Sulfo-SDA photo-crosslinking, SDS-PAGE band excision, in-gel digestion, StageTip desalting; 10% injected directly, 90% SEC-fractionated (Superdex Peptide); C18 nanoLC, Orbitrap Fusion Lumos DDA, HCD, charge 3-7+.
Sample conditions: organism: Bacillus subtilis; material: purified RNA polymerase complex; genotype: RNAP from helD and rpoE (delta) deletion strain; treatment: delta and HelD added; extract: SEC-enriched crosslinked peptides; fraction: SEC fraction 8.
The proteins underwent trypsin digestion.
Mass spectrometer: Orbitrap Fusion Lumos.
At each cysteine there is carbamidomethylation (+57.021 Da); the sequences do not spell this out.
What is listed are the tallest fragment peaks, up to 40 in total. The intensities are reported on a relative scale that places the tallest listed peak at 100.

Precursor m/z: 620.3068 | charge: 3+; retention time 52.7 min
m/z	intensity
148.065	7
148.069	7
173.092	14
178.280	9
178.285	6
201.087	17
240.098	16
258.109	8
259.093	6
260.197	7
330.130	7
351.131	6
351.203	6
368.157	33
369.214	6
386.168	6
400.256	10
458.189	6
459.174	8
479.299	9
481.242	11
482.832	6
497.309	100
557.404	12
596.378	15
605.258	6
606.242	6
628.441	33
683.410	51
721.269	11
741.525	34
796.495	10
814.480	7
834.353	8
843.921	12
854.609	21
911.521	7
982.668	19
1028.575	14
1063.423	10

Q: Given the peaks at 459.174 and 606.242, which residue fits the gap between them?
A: Gap of 147.068 observed, consistent with residue mass 147.068 for phenylalanine (F).

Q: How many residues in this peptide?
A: It has 17 residues.

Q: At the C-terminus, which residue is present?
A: K, that is, lysine.

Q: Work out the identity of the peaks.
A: 400.256 -> y4; 497.309 -> y5 +P; 596.378 -> y6 +V; 683.410 -> y7 +S; 796.495 -> y8 +L; 911.521 -> y9 +D; 201.087 -> b2 +AE; 330.130 -> b3 +E; 459.174 -> b4 +E; 606.242 -> b5 +F; 721.269 -> b6 +D; 834.353 -> b7 +L; 1063.423 -> b9 +ND; 173.092 -> a2; 259.093 -> internal EE; 351.203 -> internal VPPG; 458.189 -> internal DLND

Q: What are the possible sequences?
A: AEEEFDLNDLSVPPGVK (high, 99%)

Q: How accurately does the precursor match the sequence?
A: Theoretical m/z 620.3072; mass error -0.6 ppm.

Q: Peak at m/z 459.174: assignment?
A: The ion at m/z 459.174 is b4, corresponding to the first 4 residues (AEEE), charge 1+.

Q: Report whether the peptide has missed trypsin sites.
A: Zero.